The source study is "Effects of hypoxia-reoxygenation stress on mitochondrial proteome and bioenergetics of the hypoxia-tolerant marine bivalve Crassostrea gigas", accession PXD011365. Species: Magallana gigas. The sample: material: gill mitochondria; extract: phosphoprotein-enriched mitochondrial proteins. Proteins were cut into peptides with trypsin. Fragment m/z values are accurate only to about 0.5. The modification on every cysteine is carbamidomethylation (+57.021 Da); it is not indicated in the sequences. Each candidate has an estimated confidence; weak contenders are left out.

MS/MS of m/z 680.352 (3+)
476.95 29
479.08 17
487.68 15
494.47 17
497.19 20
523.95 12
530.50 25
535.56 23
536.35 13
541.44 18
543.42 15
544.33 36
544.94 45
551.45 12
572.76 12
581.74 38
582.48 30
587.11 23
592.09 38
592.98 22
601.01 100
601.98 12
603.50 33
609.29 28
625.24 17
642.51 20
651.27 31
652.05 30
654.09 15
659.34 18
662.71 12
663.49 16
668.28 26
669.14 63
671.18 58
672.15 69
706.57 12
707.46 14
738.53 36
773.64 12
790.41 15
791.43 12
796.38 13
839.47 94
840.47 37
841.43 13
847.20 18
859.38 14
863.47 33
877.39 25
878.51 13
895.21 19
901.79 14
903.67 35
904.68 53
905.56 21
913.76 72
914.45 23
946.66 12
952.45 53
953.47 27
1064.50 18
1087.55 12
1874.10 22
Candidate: NVPHEVNSPILTEDFLSK
Est. probability: 99%
PTMs: none | Molecular formula: C91H143N23O30 | Calculated mass: 2038.0371 Da | Cleavages seen: 12 of 17 | Precursor neutral mass: 2038.034 Da | Order not fixed by the main ion series: N1-V2, P3-H4, E5-N7, S17-K18
Fragment annotation: 601.01 [b11(2+)]; 839.47 [y7]; 913.76 [y16(2+)]; 952.45 [y8]; 592.09 [b11-H2O(2+)]; 581.74 [y10(2+)]; 840.47 [y7 M+1]; 544.33 [b10(2+)]; 738.53 [y6]; 903.67 [b16(2+)]; 651.27 [b12(2+)]; 476.95 [y8(2+)]; 609.29 [y5]; 953.47 [y8 M+1]; 877.39 [b8]; 535.56 [b10-H2O(2+)]; 642.51 [b12-H2O(2+) or y17(3+)]; 659.34 [b6-NH3]; 847.20 [b15(2+)]; 494.47 [y4]; 625.24 [y11(2+)]; 487.68 [b9(2+)]; 790.41 [b7]; 859.38 [b8-H2O]; 878.51 [b8 M+1]; 796.38 [y14(2+)]; 773.64 [b14(2+)]; 1087.55 [b10]